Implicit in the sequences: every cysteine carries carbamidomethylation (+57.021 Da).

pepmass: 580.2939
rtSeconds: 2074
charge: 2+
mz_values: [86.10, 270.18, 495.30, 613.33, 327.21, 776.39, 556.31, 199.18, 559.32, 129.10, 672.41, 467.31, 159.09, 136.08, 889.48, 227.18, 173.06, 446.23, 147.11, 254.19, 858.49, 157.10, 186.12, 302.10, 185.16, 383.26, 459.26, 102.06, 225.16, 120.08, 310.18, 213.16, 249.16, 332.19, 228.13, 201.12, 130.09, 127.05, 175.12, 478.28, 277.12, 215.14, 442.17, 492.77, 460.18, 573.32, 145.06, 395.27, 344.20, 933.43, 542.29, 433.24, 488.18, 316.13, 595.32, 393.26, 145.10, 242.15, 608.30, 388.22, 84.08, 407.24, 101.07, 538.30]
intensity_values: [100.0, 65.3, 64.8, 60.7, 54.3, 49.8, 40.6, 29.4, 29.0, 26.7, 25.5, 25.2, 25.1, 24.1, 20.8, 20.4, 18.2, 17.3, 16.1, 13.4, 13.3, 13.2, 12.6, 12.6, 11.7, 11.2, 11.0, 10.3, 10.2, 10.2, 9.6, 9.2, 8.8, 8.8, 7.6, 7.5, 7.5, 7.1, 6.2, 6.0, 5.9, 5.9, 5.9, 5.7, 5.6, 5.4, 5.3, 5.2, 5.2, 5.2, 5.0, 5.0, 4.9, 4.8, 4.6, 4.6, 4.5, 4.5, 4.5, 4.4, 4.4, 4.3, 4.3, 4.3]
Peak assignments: 147.11 (y1 +K), 332.19 (y3 +GQ), 446.23 (y4 +N), 559.32 (y5 +L), 672.41 (y6 +I), 858.49 (y7 +W), 173.06 (b2 +GD), 302.10 (b3 +E), 488.18 (b4 +W), 129.10 (y1-H2O), 130.09 (y1-NH3), 542.29 (y5-NH3), 145.06 (a2), 460.18 (a4), 84.08 (imm(K-NH3)), 86.10 (imm(L/I)), 101.07 (imm(Q)), 102.06 (imm(E)), 159.09 (imm(W))
Assignment: GDEWILNGQK
Reliability: near certain
Mods: none | Molecular formula: C51H78N14O17 | Precursor error: +5.4 ppm | Explained intensity: 33% | Cleavages seen: 7 of 9 | Protein: Medium-chain specific acyl-CoA dehydrogenase, mitochondrial (PSYICH_LOCUS7886, A0A9P0G9H5) | Residues: 178-187 | Protein's organism: Psylliodes chrysocephalus | Neutral mass: 1158.573 Da | Residues whose order the peaks leave open: G1-D2, G8-Q9

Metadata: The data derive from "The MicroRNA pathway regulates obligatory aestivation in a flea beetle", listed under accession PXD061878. The sample was sourced from Psylliodes chrysocephalus. Sample details: material: whole body, adult females (pool of 4). Digestion: trypsin. Spectra from Q Exactive, fragmentation method HCD.